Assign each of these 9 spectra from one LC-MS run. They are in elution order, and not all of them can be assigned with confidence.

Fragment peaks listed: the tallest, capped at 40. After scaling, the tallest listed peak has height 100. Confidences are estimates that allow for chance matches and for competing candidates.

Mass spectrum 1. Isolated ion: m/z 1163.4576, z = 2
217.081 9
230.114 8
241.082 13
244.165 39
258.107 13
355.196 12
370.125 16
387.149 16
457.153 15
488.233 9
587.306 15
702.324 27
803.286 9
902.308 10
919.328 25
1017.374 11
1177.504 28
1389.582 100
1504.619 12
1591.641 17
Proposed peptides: {"QEESSSSSDPDADCSVDVDEPK": "probable, 90%"}
Peak labels:
217.081 9 internal ES
230.114 8 a(2)+
241.082 13 b(2)-NH3+
244.165 39 y(2)+
258.107 13 b(2)+
355.196 12 y(3)-H2O+
370.125 16 b(3)-NH3+
387.149 16 b(3)+
457.153 15 b(4)-NH3+
488.233 9 y(4)+
587.306 15 y(5)+
702.324 27 y(6)+
803.286 9 none
902.308 10 none
919.328 25 b(9)-H2O+
1017.374 11 b(10)-NH3+
1177.504 28 y(11)+
1389.582 100 y(13)+
1504.619 12 y(14)+
1591.641 17 y(15)+

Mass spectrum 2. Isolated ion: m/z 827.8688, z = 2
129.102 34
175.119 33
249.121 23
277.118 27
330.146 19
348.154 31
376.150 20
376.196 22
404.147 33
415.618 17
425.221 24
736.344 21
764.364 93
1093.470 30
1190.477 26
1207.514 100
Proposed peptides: {"EFAVNNENC[Carbamidomethyl]SLSNR at M+1": "confident, 99%"}
Peak labels:
129.102 34 none
175.119 33 y(1)+
249.121 23 a(2)+
277.118 27 b(2)+
330.146 19 b(3)-H2O+
348.154 31 b(3)+
376.150 20 none
376.196 22 y(3)+
404.147 33 none
415.618 17 none
425.221 24 none
736.344 21 y(6)+
764.364 93 none
1093.470 30 y(9)+
1190.477 26 y(10)-NH3+
1207.514 100 y(10)+

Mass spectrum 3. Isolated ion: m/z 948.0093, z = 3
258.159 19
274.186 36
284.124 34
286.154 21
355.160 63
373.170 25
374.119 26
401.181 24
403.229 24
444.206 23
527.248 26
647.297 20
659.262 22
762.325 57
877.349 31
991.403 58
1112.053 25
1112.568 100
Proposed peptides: {"VWDEEINDDDDDDNC[Carbamidomethyl]NDDEDEVR at M+1": "likely, 70%", "VWDEEIN[Deamidated]DDDDDDNC[Carbamidomethyl]NDDEDEVR": "unlikely, 10%", "VWDEEINDDDDDDN[Deamidated]C[Carbamidomethyl]NDDEDEVR": "unlikely, 5%"}
The extra dalton could be deamidation or an isotope peak.
Peak labels under the best match:
258.159 19 a(2)+
274.186 36 y(2)+
284.124 34 none
286.154 21 b(2)+
355.160 63 none
373.170 25 none
374.119 26 internal DEE
401.181 24 b(3)+
403.229 24 y(3)+
444.206 23 none
527.248 26 none
647.297 20 y(5)+
659.262 22 b(5)+
762.325 57 y(6)+
877.349 31 y(7)+
991.403 58 none
1112.053 25 none
1112.568 100 none

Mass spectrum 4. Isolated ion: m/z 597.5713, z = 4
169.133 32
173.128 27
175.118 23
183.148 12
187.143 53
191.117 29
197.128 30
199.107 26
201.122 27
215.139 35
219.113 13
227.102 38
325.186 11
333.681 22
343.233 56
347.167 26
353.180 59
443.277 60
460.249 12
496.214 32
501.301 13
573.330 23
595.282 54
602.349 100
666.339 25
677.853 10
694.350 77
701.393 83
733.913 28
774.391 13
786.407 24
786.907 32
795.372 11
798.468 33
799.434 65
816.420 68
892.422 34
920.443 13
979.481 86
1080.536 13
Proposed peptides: {"DKDHVVPEPLKNESPVTSAPVK at M+1": "probable, 90%"}
Peak labels:
169.133 32 none
173.128 27 none
175.118 23 none
183.148 12 none
187.143 53 none
191.117 29 none
197.128 30 none
199.107 26 none
201.122 27 none
215.139 35 none
219.113 13 none
227.102 38 b(2)-NH3+
325.186 11 none
333.681 22 none
343.233 56 y(3)+
347.167 26 none
353.180 59 none
443.277 60 none
460.249 12 none
496.214 32 b(4)+
501.301 13 y(5)+
573.330 23 none
595.282 54 b(5)+
602.349 100 y(6)+
666.339 25 none
677.853 10 b(12)-H2O++
694.350 77 b(6)+
701.393 83 none
733.913 28 y(14)++
774.391 13 none
786.407 24 none
786.907 32 none
795.372 11 none
798.468 33 y(8)+
799.434 65 none
816.420 68 none
892.422 34 none
920.443 13 b(8)+
979.481 86 none
1080.536 13 none

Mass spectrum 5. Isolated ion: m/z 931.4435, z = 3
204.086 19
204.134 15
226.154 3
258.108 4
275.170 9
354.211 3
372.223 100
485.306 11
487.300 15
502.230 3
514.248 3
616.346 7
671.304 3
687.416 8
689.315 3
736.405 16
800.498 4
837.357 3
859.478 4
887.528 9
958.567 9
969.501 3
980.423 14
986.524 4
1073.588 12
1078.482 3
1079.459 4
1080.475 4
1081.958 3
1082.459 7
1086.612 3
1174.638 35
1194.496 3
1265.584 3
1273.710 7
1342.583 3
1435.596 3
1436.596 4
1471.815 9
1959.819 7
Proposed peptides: {"GGPPGQFHDNAN[Deamidated]GGQNGTVQEIMIPAGK": "possible, 45%", "GGPPGQFHDN[Deamidated]ANGGQNGTVQEIMIPAGK": "unlikely, 15%", "GGPPGQ[Deamidated]FHDNANGGQNGTVQEIMIPAGK": "unlikely, 10%", "GGPPGQFHDNANGGQ[Deamidated]NGTVQEIMIPAGK": "unlikely, 5%"}
Positional isomers that this scan does not fully resolve.
Peak labels under the best match:
204.086 19 none
204.134 15 y(2)+
226.154 3 none
258.108 4 internal QE
275.170 9 y(3)+
354.211 3 y(4)-H2O+
372.223 100 y(4)+
485.306 11 y(5)+
487.300 15 none
502.230 3 internal QEIM
514.248 3 none
616.346 7 y(6)+
671.304 3 none
687.416 8 none
689.315 3 none
736.405 16 none
800.498 4 none
837.357 3 none
859.478 4 none
887.528 9 none
958.567 9 none
969.501 3 y(9)-NH3+
980.423 14 none
986.524 4 y(9)+
1073.588 12 none
1078.482 3 none
1079.459 4 none
1080.475 4 b(22)-NH3++
1081.958 3 none
1082.459 7 none
1086.612 3 none
1174.638 35 none
1194.496 3 none
1265.584 3 none
1273.710 7 none
1342.583 3 none
1435.596 3 b(15)+
1436.596 4 b(15)+ M+1
1471.815 9 none
1959.819 7 none

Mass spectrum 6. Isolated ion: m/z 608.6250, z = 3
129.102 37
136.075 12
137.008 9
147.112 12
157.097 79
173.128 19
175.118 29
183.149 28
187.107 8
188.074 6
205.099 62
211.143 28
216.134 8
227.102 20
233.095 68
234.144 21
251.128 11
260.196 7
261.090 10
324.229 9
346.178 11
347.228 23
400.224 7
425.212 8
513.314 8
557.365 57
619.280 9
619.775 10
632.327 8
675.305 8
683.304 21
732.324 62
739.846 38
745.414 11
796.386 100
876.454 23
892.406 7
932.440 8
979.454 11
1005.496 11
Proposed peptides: {"TMLLQPGESLGSYSYR, carrying a sodium ion in place of a proton (+21.982 Da) at an undetermined site": "probable, 90%"}
Peak labels:
129.102 37 none
136.075 12 immonium Y
137.008 9 none
147.112 12 none
157.097 79 none
173.128 19 none
175.118 29 y(1)+
183.149 28 none
187.107 8 none
188.074 6 none
205.099 62 a(2)+
211.143 28 none
216.134 8 none
227.102 20 none
233.095 68 b(2)+
234.144 21 none
251.128 11 none
260.196 7 none
261.090 10 none
324.229 9 none
346.178 11 b(3)+
347.228 23 none
400.224 7 none
425.212 8 y(3)+
513.314 8 none
557.365 57 none
619.280 9 y(11)++
619.775 10 none
632.327 8 none
675.305 8 y(5)+
683.304 21 y(12)++
732.324 62 y(6)+
739.846 38 y(13)++
745.414 11 none
796.386 100 y(14)++
876.454 23 none
892.406 7 b(8)+
932.440 8 y(8)+
979.454 11 b(9)+
1005.496 11 none

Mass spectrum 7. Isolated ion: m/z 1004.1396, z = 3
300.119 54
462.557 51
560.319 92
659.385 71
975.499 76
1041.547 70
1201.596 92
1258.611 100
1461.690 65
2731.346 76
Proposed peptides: {"FRGAGAASSTDSLDTLSN[Deamidated]GPEGC[Carbamidomethyl]VVAAATAR": "possible, 60%"}
Peak labels:
300.119 54 none
462.557 51 none
560.319 92 y(6)+
659.385 71 y(7)+
975.499 76 y(10)+
1041.547 70 none
1201.596 92 y(12)+
1258.611 100 y(13)+
1461.690 65 none
2731.346 76 none

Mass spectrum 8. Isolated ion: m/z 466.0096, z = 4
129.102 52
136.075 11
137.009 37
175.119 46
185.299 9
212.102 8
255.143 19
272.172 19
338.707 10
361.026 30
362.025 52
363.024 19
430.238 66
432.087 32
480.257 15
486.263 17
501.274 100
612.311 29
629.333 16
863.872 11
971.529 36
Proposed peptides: {"KKFTPNPSAIFQASAPR at M+1": "probable, 90%"}
Peak labels:
129.102 52 b(2)++
136.075 11 none
137.009 37 none
175.119 46 y(1)+
185.299 9 none
212.102 8 internal PN
255.143 19 y(2)-NH3+
272.172 19 y(2)+
338.707 10 none
361.026 30 none
362.025 52 none
363.024 19 none
430.238 66 y(4)+
432.087 32 none
480.257 15 none
486.263 17 b(9)++
501.274 100 y(5)+
612.311 29 y(6)-NH3+
629.333 16 y(6)+
863.872 11 none
971.529 36 b(9)+

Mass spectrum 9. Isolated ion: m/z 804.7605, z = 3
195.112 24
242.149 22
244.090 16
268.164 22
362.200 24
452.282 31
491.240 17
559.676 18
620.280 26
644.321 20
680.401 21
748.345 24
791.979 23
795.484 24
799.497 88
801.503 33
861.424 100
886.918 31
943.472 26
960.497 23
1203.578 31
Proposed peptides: {"TDLSNIPGLLAIDQVLQEESQK at M+1": "probable, 90%"}
Organism: Macaca mulatta
Peak labels:
195.112 24 none
242.149 22 internal LQ
244.090 16 internal DQ
268.164 22 internal IPG
362.200 24 y(3)+
452.282 31 internal PGLLA
491.240 17 y(4)+
559.676 18 none
620.280 26 y(5)+
644.321 20 b(6)+
680.401 21 none
748.345 24 y(6)+
791.979 23 none
795.484 24 none
799.497 88 none
801.503 33 none
861.424 100 y(7)+
886.918 31 none
943.472 26 y(8)-NH3+
960.497 23 y(8)+
1203.578 31 y(10)+

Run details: The study's record names Macaca mulatta and Rattus norvegicus. The study develops an antibody-free, single-shot LC-MS/MS method to profile phosphorylation across the whole heat-stable tau protein, first in young versus aged rat frontal cortex and then in rhesus macaque prefrontal cortex. Macaques of different ages, young (<18 years) and aged (>18 years), including an aged animal with known low tau phosphorylation, were analysed. Each sample was run as total lysate and after TiO2 phosphopeptide enrichment, using either DTT or TCEP reduction. Experimental condition: material: dorsolateral prefrontal cortex; time: 28.6 years of age; age group: aged; extract: heat-stable fraction, total lysate (unenriched). Peptides were generated by digestion with trypsin. Spectra were acquired on Q Exactive.